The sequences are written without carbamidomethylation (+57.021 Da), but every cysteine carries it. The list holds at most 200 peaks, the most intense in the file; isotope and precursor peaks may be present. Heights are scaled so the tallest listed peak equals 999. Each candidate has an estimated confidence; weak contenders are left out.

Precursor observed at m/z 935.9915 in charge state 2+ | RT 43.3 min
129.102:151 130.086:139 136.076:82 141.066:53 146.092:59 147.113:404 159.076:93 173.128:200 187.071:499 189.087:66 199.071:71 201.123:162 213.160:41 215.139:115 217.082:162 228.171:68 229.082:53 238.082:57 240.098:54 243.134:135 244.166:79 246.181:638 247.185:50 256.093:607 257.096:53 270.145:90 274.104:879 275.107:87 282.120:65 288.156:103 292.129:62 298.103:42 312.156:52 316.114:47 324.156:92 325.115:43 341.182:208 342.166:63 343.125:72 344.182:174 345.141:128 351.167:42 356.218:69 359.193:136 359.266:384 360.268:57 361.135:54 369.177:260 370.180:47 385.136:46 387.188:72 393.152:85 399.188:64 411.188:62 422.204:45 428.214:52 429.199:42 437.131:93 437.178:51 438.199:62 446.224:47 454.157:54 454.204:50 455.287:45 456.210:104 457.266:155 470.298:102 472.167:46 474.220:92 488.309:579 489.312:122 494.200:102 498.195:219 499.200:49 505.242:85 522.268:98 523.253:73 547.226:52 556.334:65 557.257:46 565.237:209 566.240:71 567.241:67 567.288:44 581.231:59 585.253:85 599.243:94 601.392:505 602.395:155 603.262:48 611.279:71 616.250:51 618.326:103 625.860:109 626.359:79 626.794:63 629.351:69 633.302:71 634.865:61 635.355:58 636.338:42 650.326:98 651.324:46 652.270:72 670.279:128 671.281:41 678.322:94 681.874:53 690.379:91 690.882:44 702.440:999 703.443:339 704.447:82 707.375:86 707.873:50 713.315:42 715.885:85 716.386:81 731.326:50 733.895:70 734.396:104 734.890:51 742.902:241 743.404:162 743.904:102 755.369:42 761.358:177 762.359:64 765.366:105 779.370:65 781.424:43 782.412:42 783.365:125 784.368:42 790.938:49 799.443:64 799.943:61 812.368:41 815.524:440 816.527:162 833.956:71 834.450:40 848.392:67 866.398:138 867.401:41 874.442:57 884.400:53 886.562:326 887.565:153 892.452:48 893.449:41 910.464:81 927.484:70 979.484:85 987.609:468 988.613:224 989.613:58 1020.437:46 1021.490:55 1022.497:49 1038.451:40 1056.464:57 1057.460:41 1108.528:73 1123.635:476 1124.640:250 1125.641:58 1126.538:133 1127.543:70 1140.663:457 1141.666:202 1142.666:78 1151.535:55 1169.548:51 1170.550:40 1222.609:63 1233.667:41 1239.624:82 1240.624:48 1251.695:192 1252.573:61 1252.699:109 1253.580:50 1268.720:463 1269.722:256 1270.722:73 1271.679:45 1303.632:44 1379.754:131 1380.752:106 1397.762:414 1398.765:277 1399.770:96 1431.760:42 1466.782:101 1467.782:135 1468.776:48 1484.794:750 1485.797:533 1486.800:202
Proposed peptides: {"GESLSEQH[Oxidation]TALTLEIVK": "90%"}
Modifications: oxidation on H8; Elemental formula: C80H135N21O30; Mass error: +0.0 ppm; Matched intensity: 75%; Backbone bonds with an ion: 15 of 16; Neutral mass: 1869.968 Da; Order not fixed by the main ion series: G1-E2
Assignments: y1-H2O 129.102, y1-NH3 130.086, y1 147.113, a2 159.076, internal SL-CO 173.128, b2 187.071, internal ES-CO 189.087, internal ES-H2O 199.071, internal SL 201.123, internal IV 213.160, internal LT 215.139, internal ES 217.082, y2-H2O 228.171, internal LE 243.134, y2 246.181, y2 M+1 247.185, b3-H2O 256.093, b3-H2O M+1 257.096, internal SLS-H2O 270.145, b3 274.104, b3 M+1 275.107, internal QH[Oxidation] 282.120, internal SLS 288.156, internal TLE 344.182, internal SEQ 345.141, internal LEI 356.218, a4 359.193, y3 359.266, y3 M+1 360.268, b4-H2O 369.177, b4-H2O M+1 370.180, b4 387.188, a5 446.224, internal QH[Oxidation]TA 454.204, internal LEIV 455.287, b5-H2O 456.210, internal LTLE 457.266, y4-H2O 470.298, b5 474.220, y4 488.309, y4 M+1 489.312, internal SEQH[Oxidation] 498.195, internal SEQH[Oxidation] M+1 499.200, b6-H2O 585.253, y5 601.392, y5 M+1 602.395, b6 603.262, y11-H2O 2+ 625.860, y11-H2O 2+ M+1 626.359, b12-H2O 2+ 626.794, y11 2+ 634.865, y12-H2O 2+ 690.379, y12-H2O 2+ M+1 690.882, y6 702.440, y6 M+1 703.443, y6 M+2 704.447, b7-H2O 713.315, b7 731.326, y13-H2O 2+ 733.895, y13-H2O 2+ M+1 734.396, y13 2+ 742.902, y13 2+ M+1 743.404, y13 2+ M+2 743.904, y14-NH3 2+ 790.938, y14 2+ 799.443, y14 2+ M+1 799.943, y7 815.524, y7 M+1 816.527, y15-H2O 2+ 833.956, y8 886.562, y8 M+1 887.565, p-NH3 2+ 927.484, y9 987.609, y9 M+1 988.613, y9 M+2 989.613, b10-H2O 1038.451, b10 1056.464, b10 M+1 1057.460, y10-NH3 1123.635, y10-NH3 M+1 1124.640, y10-NH3 M+2 1125.641, y10 1140.663, y10 M+1 1141.666, y10 M+2 1142.666, b11-H2O 1151.535, b11 1169.548, b11 M+1 1170.550, y11-NH3 1251.695, b12-H2O 1252.573, y11-NH3 M+1 1252.699, b12-H2O M+1 1253.580, y11 1268.720, y11 M+1 1269.722, y11 M+2 1270.722, y12-H2O 1379.754, y12-H2O M+1 1380.752, y12 1397.762, y12 M+1 1398.765, y12 M+2 1399.770, y13-H2O 1466.782, y13-NH3 1467.782, y13-NH3 M+1 1468.776, y13 1484.794, y13 M+1 1485.797, y13 M+2 1486.800

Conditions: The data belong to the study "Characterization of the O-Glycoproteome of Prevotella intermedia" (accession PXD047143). Organism of origin: Prevotella intermedia ATCC 25611 = DSM 20706. The sample: strain: ATCC 25611. For digestion, trypsin was used. Note that the instrument was Orbitrap Fusion Lumos.